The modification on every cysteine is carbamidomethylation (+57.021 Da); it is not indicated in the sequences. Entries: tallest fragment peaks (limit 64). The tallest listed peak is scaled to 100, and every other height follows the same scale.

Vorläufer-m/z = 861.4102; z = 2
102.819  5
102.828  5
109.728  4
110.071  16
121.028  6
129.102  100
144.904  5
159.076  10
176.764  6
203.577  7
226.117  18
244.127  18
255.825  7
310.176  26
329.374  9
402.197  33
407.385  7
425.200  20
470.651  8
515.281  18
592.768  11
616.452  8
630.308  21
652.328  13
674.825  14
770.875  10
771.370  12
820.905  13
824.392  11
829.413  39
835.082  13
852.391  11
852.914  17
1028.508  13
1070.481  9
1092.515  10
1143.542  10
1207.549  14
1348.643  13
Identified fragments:
mz,ion
310.176,y2
425.200,y3
652.328,y5
1092.515,y9
1207.549,y10
159.076,b2
402.197,b4
515.281,b5
630.308,b6
824.392,b8
1070.481,b10
592.768,b11++
770.875,b14++
1028.508,y9-CH4SO
1143.542,y10-CH4SO
1348.643,b13-CH4SO
829.413,p-CH4SO++
244.127,internal KD
110.071,imm. H
771.370,b14++ isotope
Plausible peptides: {"SAKDIDGHM[Oxidation]VNLDKY": "99%"}
Modifications: oxidation on M9
Molecular formula: C73H116N20O26S
Monoisotopic mass: 1720.8090 Da
Mass error: -1.9 ppm
Bond coverage: 10 of 14
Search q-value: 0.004
Source protein: Phospholipid hydroperoxide glutathione peroxidase GPX4 (GPX4, P36969)
Protein positions: 45-59
Measured neutral mass: 1720.806 Da
Order not shown by the fragments: S1-A2, K3-D4, G7-H8, M9-V10

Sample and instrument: Species sampled: Homo sapiens. Proteolysis was carried out with chymotrypsin. Run on Orbitrap Fusion Lumos.